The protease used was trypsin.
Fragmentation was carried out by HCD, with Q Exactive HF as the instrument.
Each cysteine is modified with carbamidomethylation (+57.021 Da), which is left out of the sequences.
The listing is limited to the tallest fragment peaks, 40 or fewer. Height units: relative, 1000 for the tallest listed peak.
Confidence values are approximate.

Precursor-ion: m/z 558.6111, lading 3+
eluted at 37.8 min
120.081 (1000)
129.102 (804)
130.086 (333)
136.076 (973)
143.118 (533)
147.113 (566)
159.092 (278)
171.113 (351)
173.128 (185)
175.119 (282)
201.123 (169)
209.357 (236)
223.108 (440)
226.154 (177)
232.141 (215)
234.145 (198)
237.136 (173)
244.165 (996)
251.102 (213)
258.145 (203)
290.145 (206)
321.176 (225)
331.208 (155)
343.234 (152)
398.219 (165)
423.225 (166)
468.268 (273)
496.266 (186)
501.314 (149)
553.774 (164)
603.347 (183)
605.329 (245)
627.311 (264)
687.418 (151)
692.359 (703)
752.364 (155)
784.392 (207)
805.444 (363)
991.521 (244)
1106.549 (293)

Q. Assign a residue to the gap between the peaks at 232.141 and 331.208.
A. Measured gap 99.067 versus residue mass 99.068: a match to valine (V).

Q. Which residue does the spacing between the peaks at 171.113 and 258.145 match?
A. The interval measures 87.032 and matches serine (S), residue mass 87.032.

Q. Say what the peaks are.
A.
- 175.119: y1
- 232.141: y2
- 331.208: y3
- 468.268: y4
- 605.329: y5
- 692.359: y6
- 805.444: y7
- 991.521: y8
- 496.266: y8²⁺
- 1106.549: y9
- 553.774: y9²⁺
- 627.311: y10²⁺
- 752.364: y12²⁺
- 171.113: b2
- 258.145: b3
- 143.118: a2
- 173.128: internal-IS-CO
- 201.123: internal-IS
- 223.108: internal-SY-CO
- 237.136: internal-HV
- 251.102: internal-SY
- 120.081: immonium F
- 136.076: immonium Y
- 159.092: immonium W

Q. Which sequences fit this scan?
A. VASYFDWISHHVGR
Estimated confidence: near certain, 99%

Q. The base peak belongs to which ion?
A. m/z: 120.081 | Ion: immonium F | Description: the immonium ion of phenylalanine